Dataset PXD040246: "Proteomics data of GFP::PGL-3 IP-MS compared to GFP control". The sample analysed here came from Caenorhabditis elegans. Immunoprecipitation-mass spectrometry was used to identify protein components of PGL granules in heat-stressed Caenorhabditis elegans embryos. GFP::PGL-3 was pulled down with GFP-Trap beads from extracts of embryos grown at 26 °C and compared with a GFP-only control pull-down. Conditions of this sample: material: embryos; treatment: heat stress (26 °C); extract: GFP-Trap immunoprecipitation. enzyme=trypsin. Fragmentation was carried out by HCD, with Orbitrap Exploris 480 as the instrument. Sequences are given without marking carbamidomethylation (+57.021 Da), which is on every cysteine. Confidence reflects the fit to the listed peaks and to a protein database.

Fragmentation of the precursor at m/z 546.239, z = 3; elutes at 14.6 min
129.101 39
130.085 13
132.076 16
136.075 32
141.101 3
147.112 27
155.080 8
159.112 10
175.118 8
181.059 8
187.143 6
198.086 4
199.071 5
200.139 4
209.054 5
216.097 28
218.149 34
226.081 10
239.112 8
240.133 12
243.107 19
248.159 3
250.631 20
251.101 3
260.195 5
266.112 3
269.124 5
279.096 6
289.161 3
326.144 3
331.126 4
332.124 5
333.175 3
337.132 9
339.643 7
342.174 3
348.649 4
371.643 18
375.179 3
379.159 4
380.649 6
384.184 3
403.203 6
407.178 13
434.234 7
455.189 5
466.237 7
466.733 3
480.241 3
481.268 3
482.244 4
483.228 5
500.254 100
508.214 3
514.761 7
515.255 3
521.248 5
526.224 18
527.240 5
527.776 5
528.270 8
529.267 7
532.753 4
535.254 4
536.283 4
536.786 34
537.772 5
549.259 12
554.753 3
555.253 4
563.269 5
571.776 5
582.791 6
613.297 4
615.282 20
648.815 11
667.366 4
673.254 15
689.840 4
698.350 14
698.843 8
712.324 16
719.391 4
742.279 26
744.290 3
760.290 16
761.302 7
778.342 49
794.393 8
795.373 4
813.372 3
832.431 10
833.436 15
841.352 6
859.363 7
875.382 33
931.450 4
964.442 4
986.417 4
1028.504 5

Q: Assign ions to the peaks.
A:
175.12 y1+
289.16 y3+
403.20 y4+
500.25 y5+
250.63 y5++
615.28 y6+
778.34 y7+
964.44 y9+
239.11 b2+
326.14 b3+
455.19 b4+
526.22 b5+
673.25 b6+
337.13 b6++
760.29 b7+
380.65 b7++
859.36 b8+
483.23 y5-NH3+
508.21 b5-H2O+
742.28 b7-H2O+
371.64 b7-H2O++
841.35 b8-H2O+
269.12 internal PNG
136.08 Y immonium

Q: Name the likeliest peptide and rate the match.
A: THSEAM[Oxidation]SVYDPNGGR
Reliability: 99%
Alternatives: n/a

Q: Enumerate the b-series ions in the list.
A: b2, b3, b4, b5, b6, b7 and b8.

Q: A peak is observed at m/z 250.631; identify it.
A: m/z 250.631 is identified as y5++, representing the last 5 residues (PNGGR), charge 2+.